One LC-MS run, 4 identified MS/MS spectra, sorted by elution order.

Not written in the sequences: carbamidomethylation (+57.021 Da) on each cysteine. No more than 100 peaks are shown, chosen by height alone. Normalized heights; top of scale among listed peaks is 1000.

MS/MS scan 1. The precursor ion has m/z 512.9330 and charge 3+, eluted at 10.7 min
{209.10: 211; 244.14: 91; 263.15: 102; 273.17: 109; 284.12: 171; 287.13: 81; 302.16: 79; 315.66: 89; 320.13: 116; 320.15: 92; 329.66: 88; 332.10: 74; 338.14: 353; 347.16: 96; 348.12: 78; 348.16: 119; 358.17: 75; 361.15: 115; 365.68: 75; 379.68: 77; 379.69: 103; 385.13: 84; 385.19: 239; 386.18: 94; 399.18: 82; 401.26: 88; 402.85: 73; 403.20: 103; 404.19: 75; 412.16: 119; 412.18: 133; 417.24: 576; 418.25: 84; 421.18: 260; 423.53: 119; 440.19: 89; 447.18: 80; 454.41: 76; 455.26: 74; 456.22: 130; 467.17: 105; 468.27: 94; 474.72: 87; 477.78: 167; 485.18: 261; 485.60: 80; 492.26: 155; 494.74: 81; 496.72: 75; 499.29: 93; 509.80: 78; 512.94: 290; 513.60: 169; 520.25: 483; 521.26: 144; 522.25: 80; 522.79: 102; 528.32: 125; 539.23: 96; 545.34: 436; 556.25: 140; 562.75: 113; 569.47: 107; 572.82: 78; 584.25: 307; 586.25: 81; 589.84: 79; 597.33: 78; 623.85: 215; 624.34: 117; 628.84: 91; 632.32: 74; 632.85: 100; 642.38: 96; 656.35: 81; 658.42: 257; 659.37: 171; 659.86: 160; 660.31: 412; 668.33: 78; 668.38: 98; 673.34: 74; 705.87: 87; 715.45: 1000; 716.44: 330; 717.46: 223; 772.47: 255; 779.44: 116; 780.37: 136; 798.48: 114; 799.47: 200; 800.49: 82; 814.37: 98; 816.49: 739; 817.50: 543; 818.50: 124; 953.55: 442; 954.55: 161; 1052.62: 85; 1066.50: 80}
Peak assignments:
- y3+ +LER, 417.24
- y4+ +K, 545.34
- y4++, 273.17
- y5+ +L, 658.42
- y6+ +G, 715.45
- y7+ +T, 816.49
- y8+ +H, 953.55
- y9+ +V, 1052.62
- b2+ +HA, 209.10
- b3+ +E, 338.14
- b4+ +M[Oxidation], 485.18
- b5+ +V, 584.25
- b6++ +H, 361.15
- b8++ +TG, 440.19
- y2-NH3+, 287.13
- y4-NH3+, 528.32
- y7-H2O+, 798.48
- y7-NH3+, 799.47
- y8-H2O++, 468.27
- y11-NH3++, 656.35
- b3-H2O+, 320.13
- b4-CH4SO+, 421.18
- b4-H2O+, 467.17
- b5-CH4SO+, 520.25
- b12-NH3++, 673.34
- a5+, 556.25
- precursor+++, 512.94
- AEM[Oxidation] internal, 348.12
- AEM[Oxidation]V internal, 447.18
- y3+ M+1, 418.25
- b5-CH4SO+ M+1, 521.26
- y7+ M+1, 817.50
- y7+ M+2, 818.50
- y8+ M+1, 954.55
Shortlist: {"HAEM[Oxidation]VHTGLKLER": 0.99}

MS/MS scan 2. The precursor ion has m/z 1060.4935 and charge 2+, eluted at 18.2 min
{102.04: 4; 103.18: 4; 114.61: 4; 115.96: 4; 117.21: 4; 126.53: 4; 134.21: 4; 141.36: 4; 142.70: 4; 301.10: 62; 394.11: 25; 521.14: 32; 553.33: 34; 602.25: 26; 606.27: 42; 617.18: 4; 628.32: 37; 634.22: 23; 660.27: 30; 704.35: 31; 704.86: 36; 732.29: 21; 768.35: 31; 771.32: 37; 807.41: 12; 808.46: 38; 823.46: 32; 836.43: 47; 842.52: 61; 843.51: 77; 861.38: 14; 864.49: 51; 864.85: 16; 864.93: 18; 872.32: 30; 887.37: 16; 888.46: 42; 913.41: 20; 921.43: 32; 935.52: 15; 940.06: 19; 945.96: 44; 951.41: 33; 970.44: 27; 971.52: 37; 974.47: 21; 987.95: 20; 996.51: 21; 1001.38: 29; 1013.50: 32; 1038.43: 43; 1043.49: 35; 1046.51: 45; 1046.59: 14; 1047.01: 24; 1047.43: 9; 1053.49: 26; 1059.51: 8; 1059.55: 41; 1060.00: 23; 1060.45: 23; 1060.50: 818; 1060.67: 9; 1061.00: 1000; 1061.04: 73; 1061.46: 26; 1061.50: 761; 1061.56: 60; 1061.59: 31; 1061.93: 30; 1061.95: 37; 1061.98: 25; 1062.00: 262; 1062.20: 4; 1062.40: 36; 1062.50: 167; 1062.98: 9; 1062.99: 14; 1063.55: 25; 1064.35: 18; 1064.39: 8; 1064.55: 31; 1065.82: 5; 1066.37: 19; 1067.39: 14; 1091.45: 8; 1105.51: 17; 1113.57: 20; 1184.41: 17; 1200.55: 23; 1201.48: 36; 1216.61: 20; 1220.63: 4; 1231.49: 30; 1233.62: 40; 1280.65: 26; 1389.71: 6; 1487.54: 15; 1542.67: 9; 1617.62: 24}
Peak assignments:
- y7+, 921.43
- y9+ +PS, 1105.51
- y10+ +K, 1233.62
- y12+ +GV, 1389.71
- y15++ +PLE, 864.93
- b5+, 602.25
- b8+ +EGV, 887.37
- y10-NH3+, 1216.61
- y14-H2O++, 807.41
- b14-NH3++, 768.35
- precursor++, 1060.50
- precursor++ M+1, 1061.00
- precursor++ M+2, 1061.50
Shortlist: {"ACCPLEGVKPSPQQTEYR": 0.90}

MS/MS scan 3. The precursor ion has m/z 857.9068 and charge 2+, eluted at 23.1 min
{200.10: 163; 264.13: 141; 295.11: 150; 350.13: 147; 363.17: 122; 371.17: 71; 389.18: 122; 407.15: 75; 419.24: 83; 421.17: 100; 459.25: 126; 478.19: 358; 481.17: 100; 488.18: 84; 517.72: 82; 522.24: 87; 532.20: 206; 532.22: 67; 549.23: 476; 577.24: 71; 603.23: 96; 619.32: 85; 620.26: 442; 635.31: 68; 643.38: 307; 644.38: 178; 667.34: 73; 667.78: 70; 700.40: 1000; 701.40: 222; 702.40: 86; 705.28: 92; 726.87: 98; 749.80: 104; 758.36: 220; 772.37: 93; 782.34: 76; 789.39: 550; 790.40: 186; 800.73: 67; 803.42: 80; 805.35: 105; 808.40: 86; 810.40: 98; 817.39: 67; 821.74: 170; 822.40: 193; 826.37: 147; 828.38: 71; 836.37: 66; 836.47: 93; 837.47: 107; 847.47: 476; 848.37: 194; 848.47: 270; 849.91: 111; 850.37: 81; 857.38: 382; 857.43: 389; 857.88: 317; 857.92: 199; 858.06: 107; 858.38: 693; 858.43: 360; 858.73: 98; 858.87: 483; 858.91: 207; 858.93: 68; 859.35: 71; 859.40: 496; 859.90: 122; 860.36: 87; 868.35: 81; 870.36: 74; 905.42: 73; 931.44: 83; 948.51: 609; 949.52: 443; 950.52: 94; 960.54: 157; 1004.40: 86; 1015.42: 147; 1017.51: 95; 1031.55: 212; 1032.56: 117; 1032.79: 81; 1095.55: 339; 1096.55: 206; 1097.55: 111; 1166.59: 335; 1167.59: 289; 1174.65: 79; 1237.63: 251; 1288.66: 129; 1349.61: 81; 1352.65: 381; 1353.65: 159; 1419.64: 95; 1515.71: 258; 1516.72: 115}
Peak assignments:
- y6+, 643.38
- y7+ +G, 700.40
- y8+ +F, 847.47
- y9+ +T, 948.51
- y10+ +M[Oxidation], 1095.55
- y11+ +A, 1166.59
- y12+ +A, 1237.63
- y12++, 619.32
- y13+ +D, 1352.65
- y14+ +Y, 1515.71
- y14++, 758.36
- y15++ +Q, 822.40
- b2+ +AQ, 200.10
- b3+ +Y, 363.17
- b4+ +D, 478.19
- b5+ +A, 549.23
- b6+ +A, 620.26
- b8+ +M[Oxidation]T, 868.35
- b9+ +F, 1015.42
- y10-CH4SO+, 1031.55
- y13-CH4SO+, 1288.66
- y15-CH4SO++, 790.40
- b5-NH3+, 532.20
- b6-NH3+, 603.23
- FGPS internal, 389.18
- QYD internal, 407.15
- YDAA internal, 421.17
- y6+ M+1, 644.38
- y7+ M+1, 701.40
- y7+ M+2, 702.40
- y8+ M+1, 848.47
- y9+ M+1, 949.52
- y9+ M+2, 950.52
- y10+ M+1, 1096.55
- y10+ M+2, 1097.55
- y11+ M+1, 1167.59
- y13+ M+1, 1353.65
- y14+ M+1, 1516.72
Shortlist: {"AQYDAAM[Oxidation]TFGPSQIAK": 0.99}

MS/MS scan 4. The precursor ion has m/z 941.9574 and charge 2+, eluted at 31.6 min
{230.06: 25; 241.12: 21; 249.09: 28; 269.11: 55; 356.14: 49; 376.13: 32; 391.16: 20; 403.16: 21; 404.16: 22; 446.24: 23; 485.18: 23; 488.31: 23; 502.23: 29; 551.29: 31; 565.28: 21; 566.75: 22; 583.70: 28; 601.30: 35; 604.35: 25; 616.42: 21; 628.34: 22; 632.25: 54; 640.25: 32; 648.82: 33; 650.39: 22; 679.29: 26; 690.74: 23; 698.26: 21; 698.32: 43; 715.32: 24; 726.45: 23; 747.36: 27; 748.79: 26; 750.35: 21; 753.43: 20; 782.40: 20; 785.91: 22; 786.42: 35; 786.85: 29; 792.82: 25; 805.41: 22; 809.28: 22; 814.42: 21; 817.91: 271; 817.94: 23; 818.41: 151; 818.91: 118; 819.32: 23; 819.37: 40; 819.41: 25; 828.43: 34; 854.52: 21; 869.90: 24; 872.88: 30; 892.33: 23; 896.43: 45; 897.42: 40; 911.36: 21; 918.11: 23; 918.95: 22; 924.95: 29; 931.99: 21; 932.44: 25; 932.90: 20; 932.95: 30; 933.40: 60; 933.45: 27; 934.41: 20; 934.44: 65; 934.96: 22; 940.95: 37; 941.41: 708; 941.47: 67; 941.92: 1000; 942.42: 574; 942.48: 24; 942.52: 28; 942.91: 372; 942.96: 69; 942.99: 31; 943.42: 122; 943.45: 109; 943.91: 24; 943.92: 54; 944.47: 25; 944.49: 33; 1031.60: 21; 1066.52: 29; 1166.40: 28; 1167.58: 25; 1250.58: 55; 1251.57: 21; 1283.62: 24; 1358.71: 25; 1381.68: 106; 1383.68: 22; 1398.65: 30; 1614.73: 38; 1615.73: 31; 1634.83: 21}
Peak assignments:
- y7+, 896.43
- y9+ +GL, 1066.52
- y10+ +T, 1167.58
- y12+ +VD, 1381.68
- y15+ +PGV, 1634.83
- y15++, 817.91
- b2+ +M[Oxidation]T, 249.09
- b4+ +PG, 403.16
- b5+ +V, 502.23
- b6+ +V, 601.30
- y15-CH4SO++, 785.91
- b7-H2O+, 698.32
- y15++ M+1, 818.41
- y15++ M+2, 818.91
- y15++ M+3, 819.41
- y7+ M+1, 897.42
Shortlist: {"M[Oxidation]TPGVVDTGLFINM[Oxidation]AER": 0.90}
Likely co-fragmented peptide: HMSEFMECNLDELVK (2+, m/z 941.41): b2+ 269.11, b3+ 356.14, y4+ 488.31, b5+ 632.25, b7+ 892.33, b9+ 1166.40, y10+ 1250.58

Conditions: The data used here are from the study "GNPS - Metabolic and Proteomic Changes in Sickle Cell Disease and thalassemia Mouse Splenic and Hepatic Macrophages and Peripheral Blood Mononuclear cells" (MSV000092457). Organism(s): Mus musculus. The study asks how macrophage metabolism and proteome are reprogrammed in two mouse models of beta-globin disorders: Berkeley sickle cell mice (Berk-ss) and beta-thalassemia mice (Hbbth3/+). Both are compared with background C57BL6/J mice. Spleen macrophages, liver macrophages and peripheral blood mononuclear cells were profiled by metabolomics and proteomics. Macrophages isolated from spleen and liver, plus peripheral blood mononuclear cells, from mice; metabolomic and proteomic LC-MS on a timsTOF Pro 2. Sample conditions: material: spleen macrophages; health: beta-thalassemia; genotype: Hbbth3/+ (heterozygous beta1/beta2 globin deletion). The peptides come from proteins digested with trypsin. The mass spectrometer used for acquisition was timsTOF Pro 2.